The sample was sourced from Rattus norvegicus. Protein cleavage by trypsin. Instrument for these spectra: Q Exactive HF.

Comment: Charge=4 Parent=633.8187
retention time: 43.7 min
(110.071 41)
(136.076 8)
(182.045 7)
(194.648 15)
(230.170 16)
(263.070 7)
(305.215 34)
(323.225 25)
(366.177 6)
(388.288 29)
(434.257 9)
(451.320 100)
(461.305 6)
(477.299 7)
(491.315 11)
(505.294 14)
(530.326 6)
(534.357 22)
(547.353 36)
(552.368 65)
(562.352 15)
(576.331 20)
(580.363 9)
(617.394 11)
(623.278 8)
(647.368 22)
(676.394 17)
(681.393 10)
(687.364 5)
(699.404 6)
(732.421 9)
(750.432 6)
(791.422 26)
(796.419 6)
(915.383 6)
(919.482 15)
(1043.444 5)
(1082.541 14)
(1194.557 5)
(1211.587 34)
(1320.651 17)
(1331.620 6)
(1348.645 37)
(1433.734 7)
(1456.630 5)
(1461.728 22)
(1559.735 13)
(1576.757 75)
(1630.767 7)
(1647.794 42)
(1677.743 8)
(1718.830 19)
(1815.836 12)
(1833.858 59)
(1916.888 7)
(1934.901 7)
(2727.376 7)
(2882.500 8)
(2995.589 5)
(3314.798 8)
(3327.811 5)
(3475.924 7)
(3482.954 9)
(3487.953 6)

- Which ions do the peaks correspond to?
  451.320 is y1, 1576.757 is b10, 552.368 is y2, 1833.858 is b13, 1647.794 is b11, 110.071 is immonium H, 1348.645 is b8, 547.353 is b2, 1211.587 is b7, 305.215 is cleaved tag, 791.422 is b4, 534.357 is y2-H2O, 1461.728 is b9, 1718.830 is b12, 1320.651 is a8, 676.394 is b3, 919.482 is b5, 562.352 is int K[+304.2071]E, 1082.541 is b6, 1559.735 is b10-NH3, 1815.836 is b13-H2O, 681.393 is y3-H2O, 136.076 is immonium Y, 1630.767 is b11-NH3, 1433.734 is a9, 1916.888 is b14-CH4SO, 263.070 is int DM[+15.9949], 796.419 is y4-H2O, 1331.620 is b8-NH3, 750.432 is y4-CH4SO, 366.177 is int HLD, 699.404 is y3, 530.326 is b2-NH3, 1194.557 is b7-NH3

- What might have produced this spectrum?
  NK[+304.2071]EDQYEHLDAADM[+15.9949]TK[+304.2071]
Certainty: 99%
Competing matches: none

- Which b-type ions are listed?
  b2, b3, b4, b5, b6, b7, b8, b9, b10, b11, b12 and b13.

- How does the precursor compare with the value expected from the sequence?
  The m/z calculates to 633.8188, so the error is -0.1 ppm.

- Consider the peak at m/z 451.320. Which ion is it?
  At m/z 451.320: y1, corresponding to the last residue (K), charge 1+.

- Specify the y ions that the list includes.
  y1, y2 and y3.